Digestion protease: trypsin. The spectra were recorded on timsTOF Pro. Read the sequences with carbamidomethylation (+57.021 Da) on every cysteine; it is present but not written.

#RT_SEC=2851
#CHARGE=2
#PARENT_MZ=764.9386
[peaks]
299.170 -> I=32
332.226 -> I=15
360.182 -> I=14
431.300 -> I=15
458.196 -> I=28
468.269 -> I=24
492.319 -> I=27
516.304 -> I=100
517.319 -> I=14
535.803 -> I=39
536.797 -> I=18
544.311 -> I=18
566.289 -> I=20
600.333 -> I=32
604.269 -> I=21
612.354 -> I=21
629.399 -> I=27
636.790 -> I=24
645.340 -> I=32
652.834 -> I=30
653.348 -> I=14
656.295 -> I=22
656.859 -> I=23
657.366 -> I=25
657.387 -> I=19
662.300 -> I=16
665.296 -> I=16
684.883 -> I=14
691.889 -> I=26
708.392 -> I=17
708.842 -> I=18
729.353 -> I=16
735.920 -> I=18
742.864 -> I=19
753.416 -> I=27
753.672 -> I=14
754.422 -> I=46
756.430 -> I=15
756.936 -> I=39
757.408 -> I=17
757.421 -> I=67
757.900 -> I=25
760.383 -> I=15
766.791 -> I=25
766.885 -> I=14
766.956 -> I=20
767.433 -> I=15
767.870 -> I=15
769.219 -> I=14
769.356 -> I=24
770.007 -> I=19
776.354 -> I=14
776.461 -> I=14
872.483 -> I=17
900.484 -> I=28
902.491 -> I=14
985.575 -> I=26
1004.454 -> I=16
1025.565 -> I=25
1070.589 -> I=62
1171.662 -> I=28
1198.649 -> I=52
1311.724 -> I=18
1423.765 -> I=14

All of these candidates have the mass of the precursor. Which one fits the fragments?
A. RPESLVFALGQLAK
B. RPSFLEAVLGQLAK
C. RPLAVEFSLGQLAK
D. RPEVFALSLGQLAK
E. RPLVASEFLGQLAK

It's E: RPLVASEFLGQLAK. Matched fragment ions of the b and y series: 8 for A, 8 for B, 8 for C, 8 for D and 10 for E.

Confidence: secure
Fragment ions: {"299.170": "internal LGQ", "516.304": "y5+", "535.803": "b10++", "629.399": "y6+", "691.889": "b13++", "753.416": "b7+", "756.430": "prec-NH3++", "776.461": "y7+", "900.484": "b8+", "1070.589": "b10+", "1198.649": "b11+", "1311.724": "b12+"}